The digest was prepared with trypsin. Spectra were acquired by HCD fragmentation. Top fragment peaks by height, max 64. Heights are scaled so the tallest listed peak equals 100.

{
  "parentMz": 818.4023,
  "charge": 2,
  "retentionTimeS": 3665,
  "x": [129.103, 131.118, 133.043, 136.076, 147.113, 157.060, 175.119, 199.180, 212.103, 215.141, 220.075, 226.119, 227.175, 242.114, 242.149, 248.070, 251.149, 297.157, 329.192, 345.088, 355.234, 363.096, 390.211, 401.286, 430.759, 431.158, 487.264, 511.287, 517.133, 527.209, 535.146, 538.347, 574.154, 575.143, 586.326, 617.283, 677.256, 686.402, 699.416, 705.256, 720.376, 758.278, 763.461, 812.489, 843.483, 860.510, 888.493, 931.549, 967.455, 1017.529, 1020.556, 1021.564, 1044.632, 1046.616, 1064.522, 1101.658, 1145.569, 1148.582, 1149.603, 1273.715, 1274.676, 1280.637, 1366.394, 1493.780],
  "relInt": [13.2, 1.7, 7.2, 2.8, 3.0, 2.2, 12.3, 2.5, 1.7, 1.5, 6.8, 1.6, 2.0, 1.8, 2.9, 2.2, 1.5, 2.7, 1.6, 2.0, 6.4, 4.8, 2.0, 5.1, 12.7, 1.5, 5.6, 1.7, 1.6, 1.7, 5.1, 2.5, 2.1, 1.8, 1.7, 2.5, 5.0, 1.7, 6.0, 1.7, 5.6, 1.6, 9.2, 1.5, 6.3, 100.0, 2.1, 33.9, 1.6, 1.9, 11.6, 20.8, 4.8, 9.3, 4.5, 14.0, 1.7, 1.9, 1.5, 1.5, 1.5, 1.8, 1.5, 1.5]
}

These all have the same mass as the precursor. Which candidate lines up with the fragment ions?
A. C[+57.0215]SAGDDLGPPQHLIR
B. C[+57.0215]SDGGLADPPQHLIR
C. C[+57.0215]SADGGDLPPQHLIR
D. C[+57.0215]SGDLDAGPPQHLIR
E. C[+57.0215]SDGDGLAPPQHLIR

C[+57.0215]SDGDGLAPPQHLIR, choice E.

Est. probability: 99%
What each peak is: a1 = 133.043, y1 = 175.119, LI-CO internal = 199.180, a2 = 220.075, PQ internal = 226.119, LI internal = 227.175, GLA internal = 242.149, b2 = 248.070, HL internal = 251.149, b3-H2O = 345.088, b3 = 363.096, y3 = 401.286, y7 2+ = 430.759, b5-H2O = 517.133, b5 = 535.146, y4 = 538.347, b6-H2O = 574.154, a7 = 677.256, PPQHLI internal = 686.402, b7 = 705.256, b8-H2O = 758.278, y6 = 763.461, y7-NH3 = 843.483, y7 = 860.510, y8 = 931.549, y9 = 1044.632, y10 = 1101.658, y12 = 1273.715